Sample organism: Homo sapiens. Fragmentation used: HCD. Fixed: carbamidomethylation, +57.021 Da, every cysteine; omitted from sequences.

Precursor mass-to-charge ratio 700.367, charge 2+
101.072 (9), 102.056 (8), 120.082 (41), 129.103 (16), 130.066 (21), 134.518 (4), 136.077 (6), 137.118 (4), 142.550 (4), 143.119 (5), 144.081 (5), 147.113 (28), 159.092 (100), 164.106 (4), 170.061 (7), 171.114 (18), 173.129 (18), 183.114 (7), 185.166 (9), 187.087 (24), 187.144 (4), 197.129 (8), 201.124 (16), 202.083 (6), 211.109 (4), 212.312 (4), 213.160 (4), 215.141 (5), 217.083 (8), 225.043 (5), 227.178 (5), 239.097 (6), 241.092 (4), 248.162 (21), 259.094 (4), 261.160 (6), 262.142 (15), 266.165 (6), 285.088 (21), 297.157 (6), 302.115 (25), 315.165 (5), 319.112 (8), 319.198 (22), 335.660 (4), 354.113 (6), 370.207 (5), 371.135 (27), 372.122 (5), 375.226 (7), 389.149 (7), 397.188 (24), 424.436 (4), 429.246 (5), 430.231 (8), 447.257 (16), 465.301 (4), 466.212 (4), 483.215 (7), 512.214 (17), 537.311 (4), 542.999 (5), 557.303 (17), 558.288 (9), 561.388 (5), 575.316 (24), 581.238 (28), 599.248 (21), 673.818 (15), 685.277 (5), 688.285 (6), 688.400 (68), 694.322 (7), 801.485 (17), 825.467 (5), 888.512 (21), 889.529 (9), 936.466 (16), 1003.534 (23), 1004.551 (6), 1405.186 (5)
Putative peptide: (pyro)-QVWDSIIQQATK
Est. probability: 99%
Mods: cyclisation to pyroglutamate on the N-terminus
Molecular formula: C63H98N16O20
Intensity explained: 58%
Protein match: Exportin-1 (XPO1, O14980)
Residues: 663-674
Organism: Homo sapiens
Residues the ladder does not order: Q1-V2
What each peak is:
- 101.072: imm(Q)
- 129.103: y1-H2O
- 147.113: y1
- 159.092: imm(W)
- 173.129: int SI-CO
- 183.114: a2
- 201.124: int SI
- 211.109: b2
- 227.178: int II
- 248.162: y2
- 302.115: int WD
- 319.198: y3
- 370.207: int IQQ
- 371.135: int WDS-H2O
- 389.149: int WDS
- 397.188: b3
- 429.246: y4-H2O
- 430.231: y4-NH3
- 447.257: y4
- 512.214: b4
- 557.303: y5-H2O
- 558.288: y5-NH3
- 575.316: y5
- 581.238: b5-H2O
- 599.248: b5
- 688.400: y6
- 694.322: b6-H2O
- 801.485: y7
- 888.512: y8